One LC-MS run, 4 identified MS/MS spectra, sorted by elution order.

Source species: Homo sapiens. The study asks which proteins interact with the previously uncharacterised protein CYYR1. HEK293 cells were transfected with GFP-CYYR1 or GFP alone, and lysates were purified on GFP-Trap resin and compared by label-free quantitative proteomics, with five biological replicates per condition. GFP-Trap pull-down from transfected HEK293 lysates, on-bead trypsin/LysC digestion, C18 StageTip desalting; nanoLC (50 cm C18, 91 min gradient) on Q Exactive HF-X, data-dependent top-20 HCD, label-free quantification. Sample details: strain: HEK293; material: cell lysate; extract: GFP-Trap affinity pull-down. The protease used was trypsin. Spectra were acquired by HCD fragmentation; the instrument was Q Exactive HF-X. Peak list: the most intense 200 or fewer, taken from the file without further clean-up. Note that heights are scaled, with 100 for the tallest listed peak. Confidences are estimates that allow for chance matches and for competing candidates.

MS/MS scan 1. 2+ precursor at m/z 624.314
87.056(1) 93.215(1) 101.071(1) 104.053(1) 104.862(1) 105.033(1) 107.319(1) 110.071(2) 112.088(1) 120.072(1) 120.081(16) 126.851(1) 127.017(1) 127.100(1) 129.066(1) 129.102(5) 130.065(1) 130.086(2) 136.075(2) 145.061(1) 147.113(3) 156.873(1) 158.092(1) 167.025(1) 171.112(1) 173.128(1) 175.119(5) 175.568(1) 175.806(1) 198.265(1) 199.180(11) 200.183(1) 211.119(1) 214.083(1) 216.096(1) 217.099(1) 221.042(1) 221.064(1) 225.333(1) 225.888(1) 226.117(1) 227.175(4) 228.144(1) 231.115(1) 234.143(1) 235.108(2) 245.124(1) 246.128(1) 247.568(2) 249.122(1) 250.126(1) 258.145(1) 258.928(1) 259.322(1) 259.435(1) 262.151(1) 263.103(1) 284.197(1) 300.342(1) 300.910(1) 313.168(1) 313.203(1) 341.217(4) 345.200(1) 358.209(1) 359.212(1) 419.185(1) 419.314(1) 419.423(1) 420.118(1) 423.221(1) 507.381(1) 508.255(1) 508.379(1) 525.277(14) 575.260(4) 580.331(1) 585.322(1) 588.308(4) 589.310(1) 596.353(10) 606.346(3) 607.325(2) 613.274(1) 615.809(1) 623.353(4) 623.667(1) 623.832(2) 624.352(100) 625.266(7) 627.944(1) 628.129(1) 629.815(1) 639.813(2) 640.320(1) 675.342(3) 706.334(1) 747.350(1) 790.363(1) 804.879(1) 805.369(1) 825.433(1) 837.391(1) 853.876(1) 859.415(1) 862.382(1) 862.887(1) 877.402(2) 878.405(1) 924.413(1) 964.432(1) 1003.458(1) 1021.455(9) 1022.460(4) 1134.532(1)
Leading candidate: LLGSSDSPASASR
Probability: 0.99
Mods: none | Formula: C50H86N16O21 | Intensity explained: 19% | Protein: Serine/threonine-protein kinase Nek4 (NEK4, P51957) | Residues: 478-490
Matched peaks: 175.12 -> y_1, 262.15 -> y_2, 588.31 -> y_6, 675.34 -> y_7, 790.36 -> y_8, 877.40 -> y_9, 964.43 -> y_10, 1021.46 -> y_11, 1134.53 -> y_12, 227.18 -> b_2, 284.20 -> b_3, 158.09 -> y_1-NH3, 245.12 -> y_2-NH3, 199.18 -> a_2, 258.15 -> internal LGS, 112.09 -> Imm-R-NH3, 200.18 -> a_2 iso1, 246.13 -> y_2-NH3 iso1, 589.31 -> y_6 iso1, 878.41 -> y_9 iso1, 1022.46 -> y_11 iso1

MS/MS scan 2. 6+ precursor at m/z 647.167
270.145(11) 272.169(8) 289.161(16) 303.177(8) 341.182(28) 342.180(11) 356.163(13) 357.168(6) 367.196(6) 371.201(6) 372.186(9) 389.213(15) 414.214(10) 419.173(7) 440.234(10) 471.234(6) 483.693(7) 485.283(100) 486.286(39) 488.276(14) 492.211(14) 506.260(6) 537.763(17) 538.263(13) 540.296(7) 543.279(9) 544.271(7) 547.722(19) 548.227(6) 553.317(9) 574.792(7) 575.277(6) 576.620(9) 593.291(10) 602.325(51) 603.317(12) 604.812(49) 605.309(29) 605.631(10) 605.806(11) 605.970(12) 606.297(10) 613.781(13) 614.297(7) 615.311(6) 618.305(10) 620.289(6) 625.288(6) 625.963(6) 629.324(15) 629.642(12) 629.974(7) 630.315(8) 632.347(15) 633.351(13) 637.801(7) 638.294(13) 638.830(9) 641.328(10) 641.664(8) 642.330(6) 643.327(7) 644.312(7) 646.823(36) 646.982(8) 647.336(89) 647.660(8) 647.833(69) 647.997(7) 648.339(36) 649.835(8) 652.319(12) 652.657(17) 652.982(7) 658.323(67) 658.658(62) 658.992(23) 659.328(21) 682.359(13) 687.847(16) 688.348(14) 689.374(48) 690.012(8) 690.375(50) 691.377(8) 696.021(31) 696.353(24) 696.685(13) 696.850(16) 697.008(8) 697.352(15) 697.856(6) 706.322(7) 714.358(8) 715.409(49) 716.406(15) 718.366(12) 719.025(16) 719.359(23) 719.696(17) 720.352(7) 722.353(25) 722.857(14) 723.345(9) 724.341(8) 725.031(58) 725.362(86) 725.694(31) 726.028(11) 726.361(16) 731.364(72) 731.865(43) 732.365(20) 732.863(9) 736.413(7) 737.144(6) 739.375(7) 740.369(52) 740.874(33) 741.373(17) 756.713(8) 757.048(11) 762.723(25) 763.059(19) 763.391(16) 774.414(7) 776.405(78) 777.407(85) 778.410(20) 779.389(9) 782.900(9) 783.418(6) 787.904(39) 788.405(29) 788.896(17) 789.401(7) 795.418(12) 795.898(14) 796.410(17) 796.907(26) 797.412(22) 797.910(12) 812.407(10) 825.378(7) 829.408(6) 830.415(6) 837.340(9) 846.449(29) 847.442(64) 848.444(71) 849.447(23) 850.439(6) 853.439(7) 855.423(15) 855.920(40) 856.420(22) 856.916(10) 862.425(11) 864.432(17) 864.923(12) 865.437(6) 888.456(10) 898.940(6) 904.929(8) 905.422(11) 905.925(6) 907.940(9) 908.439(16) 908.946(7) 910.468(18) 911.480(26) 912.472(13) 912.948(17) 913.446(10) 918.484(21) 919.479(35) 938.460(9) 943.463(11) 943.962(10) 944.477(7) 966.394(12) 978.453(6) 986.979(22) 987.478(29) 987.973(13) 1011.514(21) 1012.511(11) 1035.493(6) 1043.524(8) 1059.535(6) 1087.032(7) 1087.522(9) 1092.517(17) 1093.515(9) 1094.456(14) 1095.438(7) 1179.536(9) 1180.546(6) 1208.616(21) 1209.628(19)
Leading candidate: YLHQNRVPAEPSSLLSLSASHNQLSHTDLELHQR
Probability: 0.99
Mods: none | Formula: C167H265N53O54 | Intensity explained: 42% | Protein: DISP complex protein LRCH3 (LRCH3, Q96II8) | Residues: 438-471
Matched peaks: 303.18 -> y_2, 440.23 -> y_3, 553.32 -> y_4, 682.36 -> y_5, 910.47 -> y_7, 1011.51 -> y_8, 506.26 -> y_8(2+), 574.79 -> y_9(2+), 618.31 -> y_10(2+), 795.90 -> y_13(2+), 864.43 -> y_14(2+), 576.62 -> y_14(3+), 907.94 -> y_15(2+), 605.63 -> y_15(3+), 943.46 -> y_16(2+), 986.98 -> y_17(2+), 658.32 -> y_17(3+), 1043.52 -> y_18(2+), 696.02 -> y_18(3+), 1087.03 -> y_19(2+), 725.03 -> y_19(3+), 762.72 -> y_20(3+), 414.21 -> b_3, 812.41 -> b_6, 911.48 -> b_7, 540.30 -> b_9(2+), 1208.62 -> b_10, 604.81 -> b_10(2+), 740.37 -> b_13(2+), 796.91 -> b_14(2+), 853.44 -> b_15(2+), 389.21 -> y_6-H2O(2+), 855.42 -> y_14-H2O(2+), 855.92 -> y_14-NH3(2+), 898.94 -> y_15-H2O(2+), 978.45 -> y_17-NH3(2+), 638.29 -> b_5-H2O, 687.85 -> b_12-H2O(2+), 731.36 -> b_13-H2O(2+), 787.90 -> b_14-H2O(2+), 888.46 -> b_16-NH3(2+), 605.31 -> b_10(2+) iso1, 605.81 -> b_10(2+) iso2, 605.97 -> y_15(3+) iso1, 658.66 -> y_17(3+) iso1, 658.99 -> y_17(3+) iso2, 659.33 -> y_17(3+) iso3, 688.35 -> b_12-H2O(2+) iso1, 696.35 -> y_18(3+) iso1, 696.69 -> y_18(3+) iso2, 725.36 -> y_19(3+) iso1, 725.69 -> y_19(3+) iso2, 726.03 -> y_19(3+) iso3, 731.87 -> b_13-H2O(2+) iso1, 732.37 -> b_13-H2O(2+) iso2, 732.86 -> b_13-H2O(2+) iso3, 740.87 -> b_13(2+) iso1, 741.37 -> b_13(2+) iso2, 763.06 -> y_20(3+) iso1, 763.39 -> y_20(3+) iso2, 788.41 -> b_14-H2O(2+) iso1, 797.41 -> b_14(2+) iso1, 797.91 -> b_14(2+) iso2, 856.42 -> y_14-NH3(2+) iso1, 856.92 -> y_14-NH3(2+) iso2, 908.44 -> y_15(2+) iso1, 908.95 -> y_15(2+) iso2, 943.96 -> y_16(2+) iso1, 987.48 -> y_17(2+) iso1, 987.97 -> y_17(2+) iso2, 1012.51 -> y_8 iso1, 1209.63 -> b_10 iso1
Probable second peptide in the scan: M(+15.99)SMKEVDEQMLNVQNK/3 at m/z 647.30, with 602.33 -> y_5, 715.41 -> y_6, 837.34 -> b_7, 846.45 -> y_7

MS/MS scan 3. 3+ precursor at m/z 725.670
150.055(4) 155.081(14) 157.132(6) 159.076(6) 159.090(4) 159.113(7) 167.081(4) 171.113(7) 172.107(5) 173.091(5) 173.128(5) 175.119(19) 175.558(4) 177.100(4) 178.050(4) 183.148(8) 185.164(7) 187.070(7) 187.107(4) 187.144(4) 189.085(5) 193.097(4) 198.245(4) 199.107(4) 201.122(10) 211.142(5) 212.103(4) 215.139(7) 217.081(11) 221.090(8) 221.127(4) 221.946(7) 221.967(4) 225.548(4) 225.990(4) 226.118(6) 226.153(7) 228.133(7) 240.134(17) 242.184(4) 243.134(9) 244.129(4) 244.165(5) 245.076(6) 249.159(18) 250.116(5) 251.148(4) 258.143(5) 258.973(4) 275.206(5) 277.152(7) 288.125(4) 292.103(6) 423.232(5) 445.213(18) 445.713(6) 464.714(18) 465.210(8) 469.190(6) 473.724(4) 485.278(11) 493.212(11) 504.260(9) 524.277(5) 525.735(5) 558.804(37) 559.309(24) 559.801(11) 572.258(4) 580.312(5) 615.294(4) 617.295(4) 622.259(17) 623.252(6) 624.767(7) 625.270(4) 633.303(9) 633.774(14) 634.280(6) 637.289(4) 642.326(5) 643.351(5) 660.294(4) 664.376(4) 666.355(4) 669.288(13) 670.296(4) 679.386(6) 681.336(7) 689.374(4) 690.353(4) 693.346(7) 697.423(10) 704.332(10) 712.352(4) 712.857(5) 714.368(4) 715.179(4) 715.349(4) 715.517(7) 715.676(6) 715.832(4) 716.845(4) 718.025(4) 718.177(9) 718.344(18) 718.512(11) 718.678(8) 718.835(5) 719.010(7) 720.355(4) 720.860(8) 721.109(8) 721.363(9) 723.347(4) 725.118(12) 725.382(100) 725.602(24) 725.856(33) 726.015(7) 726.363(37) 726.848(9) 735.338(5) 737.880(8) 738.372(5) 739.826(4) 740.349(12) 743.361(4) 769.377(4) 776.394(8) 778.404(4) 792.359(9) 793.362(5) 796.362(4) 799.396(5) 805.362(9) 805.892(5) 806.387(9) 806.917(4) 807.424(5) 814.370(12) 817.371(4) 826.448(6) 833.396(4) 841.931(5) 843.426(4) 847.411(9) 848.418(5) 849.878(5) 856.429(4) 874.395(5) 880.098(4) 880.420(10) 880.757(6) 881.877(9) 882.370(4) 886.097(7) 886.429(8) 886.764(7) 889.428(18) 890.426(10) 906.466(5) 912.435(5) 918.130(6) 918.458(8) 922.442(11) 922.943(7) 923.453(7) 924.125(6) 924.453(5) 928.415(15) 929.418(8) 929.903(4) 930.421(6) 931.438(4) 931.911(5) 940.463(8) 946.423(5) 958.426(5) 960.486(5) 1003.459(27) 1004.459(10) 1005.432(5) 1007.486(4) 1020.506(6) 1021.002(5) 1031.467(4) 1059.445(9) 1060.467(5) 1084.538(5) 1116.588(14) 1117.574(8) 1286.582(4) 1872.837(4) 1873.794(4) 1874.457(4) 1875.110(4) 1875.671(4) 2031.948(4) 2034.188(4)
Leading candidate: TAIHTAAM(+15.99)DMLGGPGIESQCR
Probability: 0.98
Mods: oxidation on M8 | Formula: C88H147N27O31S3 | Intensity explained: 19% | Protein: Hydroxysteroid dehydrogenase-like protein 2 (HSDL2, Q6YN16) | Residues: 199-219
Matched peaks: 175.12 -> y_1, 493.21 -> y_4, 622.26 -> y_5, 735.34 -> y_6, 792.36 -> y_7, 889.43 -> y_8, 445.21 -> y_8(2+), 946.42 -> y_9, 473.72 -> y_9(2+), 1003.46 -> y_10, 173.09 -> b_2, 423.23 -> b_4, 524.28 -> b_5, 666.36 -> b_7, 928.42 -> b_9, 464.71 -> b_9(2+), 1059.45 -> b_10, 615.29 -> b_12(2+), 1286.58 -> b_13, 817.37 -> y_16-H2O(2+), 155.08 -> b_2-H2O, 1031.47 -> a_10, 704.33 -> precursor-CH4SO(3+), 212.10 -> internal GGP, 226.12 -> internal TAA-H2O, 228.13 -> internal LGG, 244.13 -> internal TAA, 445.71 -> y_8(2+) iso1, 793.36 -> y_7 iso1, 890.43 -> y_8 iso1, 929.42 -> b_9 iso1, 930.42 -> b_9 iso2, 1004.46 -> y_10 iso1

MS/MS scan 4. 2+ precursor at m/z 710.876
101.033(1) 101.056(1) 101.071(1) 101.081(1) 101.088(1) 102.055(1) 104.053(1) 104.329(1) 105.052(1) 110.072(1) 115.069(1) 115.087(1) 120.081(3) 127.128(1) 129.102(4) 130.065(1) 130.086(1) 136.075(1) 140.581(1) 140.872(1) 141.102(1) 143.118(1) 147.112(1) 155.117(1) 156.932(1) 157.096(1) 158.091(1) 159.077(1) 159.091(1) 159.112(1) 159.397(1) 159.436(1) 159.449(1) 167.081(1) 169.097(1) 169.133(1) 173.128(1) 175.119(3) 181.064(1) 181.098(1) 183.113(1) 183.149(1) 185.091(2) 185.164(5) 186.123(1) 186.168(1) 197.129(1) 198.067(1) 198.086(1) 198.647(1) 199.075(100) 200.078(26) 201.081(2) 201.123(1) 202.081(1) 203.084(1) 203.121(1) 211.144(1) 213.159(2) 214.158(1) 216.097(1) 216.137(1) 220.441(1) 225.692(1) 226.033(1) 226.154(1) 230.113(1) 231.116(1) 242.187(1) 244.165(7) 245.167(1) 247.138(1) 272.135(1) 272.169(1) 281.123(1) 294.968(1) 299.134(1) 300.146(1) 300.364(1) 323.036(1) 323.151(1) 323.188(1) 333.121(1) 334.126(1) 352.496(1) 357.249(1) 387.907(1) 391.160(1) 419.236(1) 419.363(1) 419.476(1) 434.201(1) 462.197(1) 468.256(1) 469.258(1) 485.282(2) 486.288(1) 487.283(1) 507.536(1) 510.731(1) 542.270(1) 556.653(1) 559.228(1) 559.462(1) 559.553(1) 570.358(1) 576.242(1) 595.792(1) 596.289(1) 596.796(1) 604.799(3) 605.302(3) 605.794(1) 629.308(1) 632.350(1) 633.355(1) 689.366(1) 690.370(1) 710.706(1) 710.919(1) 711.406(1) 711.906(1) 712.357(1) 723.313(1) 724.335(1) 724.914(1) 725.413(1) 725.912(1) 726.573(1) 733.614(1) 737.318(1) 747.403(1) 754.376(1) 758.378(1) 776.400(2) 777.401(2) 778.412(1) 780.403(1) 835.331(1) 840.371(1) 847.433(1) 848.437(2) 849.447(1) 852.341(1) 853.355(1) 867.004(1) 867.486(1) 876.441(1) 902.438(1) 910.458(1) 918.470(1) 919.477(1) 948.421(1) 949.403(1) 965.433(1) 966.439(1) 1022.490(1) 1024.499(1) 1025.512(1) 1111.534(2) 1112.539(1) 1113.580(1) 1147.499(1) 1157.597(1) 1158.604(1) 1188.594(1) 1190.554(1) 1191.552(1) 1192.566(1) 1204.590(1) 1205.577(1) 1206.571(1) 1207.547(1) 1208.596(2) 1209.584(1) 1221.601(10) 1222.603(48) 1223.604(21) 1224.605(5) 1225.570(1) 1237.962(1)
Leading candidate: VLPSNYNFEIPK
Probability: 0.90
Mods: none | Formula: C67H101N15O19 | Intensity explained: 12% | Protein: 2-(3-amino-3-carboxypropyl)histidine synthase subunit 1 (DPH1, Q9BZG8) | Residues: 48-59
Matched peaks: 147.11 -> y_1, 244.17 -> y_2, 357.25 -> y_3, 633.36 -> y_5, 747.40 -> y_6, 910.46 -> y_7, 1024.50 -> y_8, 1111.53 -> y_9, 1208.60 -> y_10, 604.80 -> y_10(2+), 213.16 -> b_2, 129.10 -> y_1-H2O, 130.09 -> y_1-NH3, 226.15 -> y_2-H2O, 595.79 -> y_10-H2O(2+), 596.29 -> y_10-NH3(2+), 185.16 -> a_2, 102.06 -> Imm-E, 120.08 -> Imm-F, 136.08 -> Imm-Y, 186.17 -> a_2 iso1, 245.17 -> y_2 iso1, 596.80 -> y_10-NH3(2+) iso1, 605.30 -> y_10(2+) iso1, 1112.54 -> y_9 iso1